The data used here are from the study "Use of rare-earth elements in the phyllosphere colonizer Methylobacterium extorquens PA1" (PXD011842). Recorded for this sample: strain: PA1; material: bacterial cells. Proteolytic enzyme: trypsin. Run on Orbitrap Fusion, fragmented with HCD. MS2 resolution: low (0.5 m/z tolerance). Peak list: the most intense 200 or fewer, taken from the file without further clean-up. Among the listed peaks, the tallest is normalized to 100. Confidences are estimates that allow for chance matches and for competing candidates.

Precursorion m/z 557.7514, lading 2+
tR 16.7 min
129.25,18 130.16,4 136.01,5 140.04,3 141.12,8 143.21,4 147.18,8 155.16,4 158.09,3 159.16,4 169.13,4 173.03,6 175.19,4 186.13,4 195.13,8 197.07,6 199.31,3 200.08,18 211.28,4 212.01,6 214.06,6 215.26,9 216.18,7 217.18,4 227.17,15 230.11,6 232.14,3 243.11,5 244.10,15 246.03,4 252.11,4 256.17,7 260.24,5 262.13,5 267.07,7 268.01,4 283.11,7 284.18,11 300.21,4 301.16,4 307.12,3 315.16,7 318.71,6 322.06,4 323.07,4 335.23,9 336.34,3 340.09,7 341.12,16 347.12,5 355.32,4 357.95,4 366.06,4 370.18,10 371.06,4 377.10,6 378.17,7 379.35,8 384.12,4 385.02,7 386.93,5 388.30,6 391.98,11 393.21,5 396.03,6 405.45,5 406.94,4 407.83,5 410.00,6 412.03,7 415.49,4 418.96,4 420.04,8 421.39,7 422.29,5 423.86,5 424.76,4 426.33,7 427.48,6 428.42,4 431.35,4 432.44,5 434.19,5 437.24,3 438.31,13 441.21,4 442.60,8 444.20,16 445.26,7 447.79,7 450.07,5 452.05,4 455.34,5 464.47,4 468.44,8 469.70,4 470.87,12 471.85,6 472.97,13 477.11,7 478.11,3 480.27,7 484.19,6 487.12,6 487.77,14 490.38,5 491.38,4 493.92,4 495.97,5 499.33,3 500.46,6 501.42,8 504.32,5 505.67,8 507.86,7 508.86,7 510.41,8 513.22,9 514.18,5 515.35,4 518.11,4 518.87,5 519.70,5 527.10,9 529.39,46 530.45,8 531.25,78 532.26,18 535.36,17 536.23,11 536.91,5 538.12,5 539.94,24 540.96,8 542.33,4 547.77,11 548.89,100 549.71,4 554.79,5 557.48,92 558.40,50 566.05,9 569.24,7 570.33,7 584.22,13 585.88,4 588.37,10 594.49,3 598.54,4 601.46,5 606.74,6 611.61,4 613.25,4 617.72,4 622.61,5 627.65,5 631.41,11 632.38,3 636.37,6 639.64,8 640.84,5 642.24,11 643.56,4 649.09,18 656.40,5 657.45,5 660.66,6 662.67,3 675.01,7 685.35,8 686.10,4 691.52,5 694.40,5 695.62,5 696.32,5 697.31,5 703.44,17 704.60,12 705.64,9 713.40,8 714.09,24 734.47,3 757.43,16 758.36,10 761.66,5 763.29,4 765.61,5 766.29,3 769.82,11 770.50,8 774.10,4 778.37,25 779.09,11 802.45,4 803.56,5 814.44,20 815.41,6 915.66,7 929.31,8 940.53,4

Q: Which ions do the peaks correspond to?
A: y1+ (175.19); y2+ (335.23); y3+ (434.19); y4+ (531.25); y6+ (757.43); y7+ (814.44); b2+ (186.13); b3+ (301.16); b6+ (584.22); y4-H2O+ (513.22); b3-NH3+ (284.18); b4-NH3+ (341.12); prec-H2O++ (548.89); y4+ iso1 (532.26); y6+ iso1 (758.36); y7+ iso1 (815.41)

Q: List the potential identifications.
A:
* QGDGPEPVC(cam)R	firm, 99%

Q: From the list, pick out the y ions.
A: y1, y2, y3, y4, y6 and y7.

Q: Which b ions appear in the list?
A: b2, b3 and b6.

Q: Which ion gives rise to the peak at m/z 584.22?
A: The m/z 584.22 peak is b6+, meaning the first 6 residues (QGDGPE), charge 1+.

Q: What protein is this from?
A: histidine kinase (regS, A0A2N9AYB3), residues 310 to 319 (other genes whose proteins hold it: 1).